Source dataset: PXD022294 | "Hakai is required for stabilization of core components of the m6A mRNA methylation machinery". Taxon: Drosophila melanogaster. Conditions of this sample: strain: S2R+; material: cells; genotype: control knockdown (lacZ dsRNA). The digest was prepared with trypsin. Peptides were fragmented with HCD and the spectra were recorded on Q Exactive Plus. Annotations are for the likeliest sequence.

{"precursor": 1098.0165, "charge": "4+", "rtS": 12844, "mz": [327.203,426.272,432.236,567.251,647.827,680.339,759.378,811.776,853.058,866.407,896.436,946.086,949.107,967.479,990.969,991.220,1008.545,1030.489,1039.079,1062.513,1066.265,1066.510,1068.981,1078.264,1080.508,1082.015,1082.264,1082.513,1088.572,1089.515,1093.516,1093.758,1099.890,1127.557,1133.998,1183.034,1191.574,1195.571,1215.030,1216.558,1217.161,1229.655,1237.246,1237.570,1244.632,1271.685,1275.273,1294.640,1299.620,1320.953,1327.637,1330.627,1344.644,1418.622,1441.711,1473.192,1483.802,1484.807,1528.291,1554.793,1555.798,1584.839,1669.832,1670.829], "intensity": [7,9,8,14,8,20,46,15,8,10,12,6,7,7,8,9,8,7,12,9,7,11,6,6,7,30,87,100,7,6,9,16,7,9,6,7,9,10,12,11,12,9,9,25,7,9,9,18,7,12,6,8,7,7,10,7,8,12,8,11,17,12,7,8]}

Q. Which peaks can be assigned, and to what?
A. {"432.236": "y3", "567.251": "b6", "647.827": "b12^2", "680.339": "b7", "759.378": "y6", "853.058": "y21^3", "866.407": "b8", "896.436": "y7", "949.107": "b24^3", "967.479": "y8", "1062.513": "b18^2", "1068.981": "y18^2", "1082.015": "precursor-64^4", "1082.264": "precursor-64^4 isotope", "1082.513": "precursor-64^4 2nd isotope", "1093.516": "precursor-18^4", "1093.758": "precursor-17^4", "1183.034": "y20-64^2", "1191.574": "b20^2", "1195.571": "b11", "1215.030": "y20^2", "1237.246": "y30^3", "1237.570": "y30^3 isotope", "1294.640": "b12", "1330.627": "b22^2", "1441.711": "b13", "1554.793": "b14", "1555.798": "b14 isotope"}

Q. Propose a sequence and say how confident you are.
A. {"AAESAHLWSELVFLYDKYEEYDNAVLAM[+15.9949]M[+15.9949]AHPTEAWR": 0.99}

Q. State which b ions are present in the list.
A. b6, b7, b8, b11, b12, b13, b14, b18, b20, b22 and b24.

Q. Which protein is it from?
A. Clathrin heavy chain (Chc, P29742), residues 1352 to 1388.

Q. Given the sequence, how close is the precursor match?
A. Referenced to the computed m/z of 1098.0121, the error is +4.0 ppm.